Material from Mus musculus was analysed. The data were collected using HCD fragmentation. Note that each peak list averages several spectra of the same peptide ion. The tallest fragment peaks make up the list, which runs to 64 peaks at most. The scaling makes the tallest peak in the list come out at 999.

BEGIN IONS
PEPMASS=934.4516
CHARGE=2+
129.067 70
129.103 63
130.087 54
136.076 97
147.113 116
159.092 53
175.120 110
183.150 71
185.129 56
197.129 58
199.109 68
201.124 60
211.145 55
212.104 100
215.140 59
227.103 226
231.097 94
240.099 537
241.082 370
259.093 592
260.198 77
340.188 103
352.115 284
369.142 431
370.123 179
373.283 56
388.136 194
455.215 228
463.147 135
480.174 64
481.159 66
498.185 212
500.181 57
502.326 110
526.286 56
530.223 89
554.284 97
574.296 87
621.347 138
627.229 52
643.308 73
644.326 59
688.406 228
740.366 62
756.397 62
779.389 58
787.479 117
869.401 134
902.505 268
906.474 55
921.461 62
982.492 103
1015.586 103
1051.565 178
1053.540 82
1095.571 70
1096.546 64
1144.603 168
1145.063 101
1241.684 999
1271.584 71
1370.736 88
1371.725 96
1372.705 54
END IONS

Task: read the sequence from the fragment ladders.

With a charge of 2+, the precursor at m/z 934.4516 amounts to 1866.889 Da as a neutral molecule.

y ladder, read from the C-terminal end, beginning with water plus a proton (19.018):
y1 147.113: +128.095 = K
y2 260.198: +113.085 = L/I
y3 373.283: +113.085 = L/I
y4 502.326: +129.043 = E
y5 688.406: +186.080 = W
y6 787.479: +99.073 = V
y7 902.505: +115.026 = D
y8 1015.586: +113.081 = L/I
y10 1241.684: +226.098 = perhaps E + P (order unknown)
y11 1370.736: +129.052 = E
Last y ion to whole peptide (MH+): 497.16 = unidentified residues

Start at 1.007 (a proton) and follow the b series from the N-terminus:
b? 240.099: +239.092 = unidentified residues
b? 369.142: +129.043 = E
b? 498.185: +129.043 = E
b? 627.229: +129.044 = E

The steps fix <gap 239.092>EEE<gap 226.098>LDVWELLK, where a mass stands for residues that they leave open. L stands for leucine or isoleucine, which have the same mass.

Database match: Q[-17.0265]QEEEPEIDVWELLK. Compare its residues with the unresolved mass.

239.092 = Q[-17.0265]Q (calculated 239.091)
226.098 = PE (calculated 226.095)
Peptide mass: 1866.889 Da (calculated).

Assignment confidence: very high
Annotation: y_10 at 1241.684, int EE at 259.093, b_2 at 240.099, b_3 at 369.142, int EE-H2O at 241.082, b_3-NH3 at 352.115, y_7 at 902.505, int PEID at 455.215, y_5 at 688.406, int EP at 227.103, b_4 at 498.185, int EEE at 388.136, int EEE-H2O at 370.123, y_10++ at 621.347, y_6 at 787.479, y_1 at 147.113, y_4 at 502.326, int PEI at 340.188, y_8 at 1015.586, a_2 at 212.104, int PEIDV at 554.284, y_11 13C at 1371.725, int EE-CO at 231.097, int DVWE at 530.223, y_11 at 1370.736, y_2 at 260.198, int EP-CO at 199.109, b_4-NH3 at 481.159, b_4-H2O at 480.174, y_1-H2O at 129.103, int PEIDVW at 740.366, y_3 at 373.283, y_11 13C2 at 1372.705, y_1-NH3 at 130.087, imm. W at 159.092, b_5 at 627.229